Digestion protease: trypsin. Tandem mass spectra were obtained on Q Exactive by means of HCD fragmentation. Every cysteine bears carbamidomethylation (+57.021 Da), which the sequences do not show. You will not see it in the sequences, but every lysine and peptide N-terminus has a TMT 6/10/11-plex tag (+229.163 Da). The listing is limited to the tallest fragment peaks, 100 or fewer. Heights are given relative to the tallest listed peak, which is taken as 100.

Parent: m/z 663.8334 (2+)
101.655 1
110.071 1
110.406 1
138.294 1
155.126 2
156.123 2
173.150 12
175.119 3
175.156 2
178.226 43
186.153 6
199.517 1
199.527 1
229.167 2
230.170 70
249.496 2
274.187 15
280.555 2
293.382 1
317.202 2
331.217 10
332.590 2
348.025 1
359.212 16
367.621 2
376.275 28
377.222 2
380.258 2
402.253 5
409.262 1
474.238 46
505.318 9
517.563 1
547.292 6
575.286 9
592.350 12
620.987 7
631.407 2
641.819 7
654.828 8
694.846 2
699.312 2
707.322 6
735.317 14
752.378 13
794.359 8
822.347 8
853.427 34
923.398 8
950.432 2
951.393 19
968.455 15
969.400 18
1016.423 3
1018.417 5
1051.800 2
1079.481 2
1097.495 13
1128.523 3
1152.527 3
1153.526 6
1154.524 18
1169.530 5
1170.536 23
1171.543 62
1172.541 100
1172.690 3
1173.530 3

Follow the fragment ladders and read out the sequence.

The precursor at m/z 663.8334, charge 2+, has a neutral mass of 1325.652 Da.

y series from the C-terminal end, starting value H2O + H+ (19.018):
y1 376.275: +357.257 = K(+229.16)
y2 505.318: +129.043 = E
y3 592.350: +87.032 = S
y4 752.378: +160.028 = C(+57.02)
y5 853.427: +101.049 = T
y6 968.455: +115.028 = D
MH+ exceeds the last y ion by 358.20, corresponding to E with the terminal +229.16

b ladder, starting at 1.007 for a proton, read from the N-terminus:
b1 359.212: +358.205 = E with the terminal +229.16
b2 474.238: +115.026 = D
b3 575.286: +101.048 = T
b4 735.317: +160.031 = C(+57.02)
b5 822.347: +87.030 = S
b6 951.393: +129.046 = E
Interval from the last b ion to the full peptide (MH+ less H2O): 357.26 = K(+229.16)

Answer: the peptide is EDTCSEK, with calculated mass 1325.654 Da.

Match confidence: 0.99
Ion assignments:
y1+	376.275
y2+	505.318
y3+	592.350
y4+	752.378
y5+	853.427
y6+	968.455
b1+	359.212
b2+	474.238
b3+	575.286
b4+	735.317
b5+	822.347
b6+	951.393
a1+	331.217
a3+	547.292
a4+	707.322
a5+	794.359
a6+	923.398
parent-H2O++	654.828
intact tag	230.170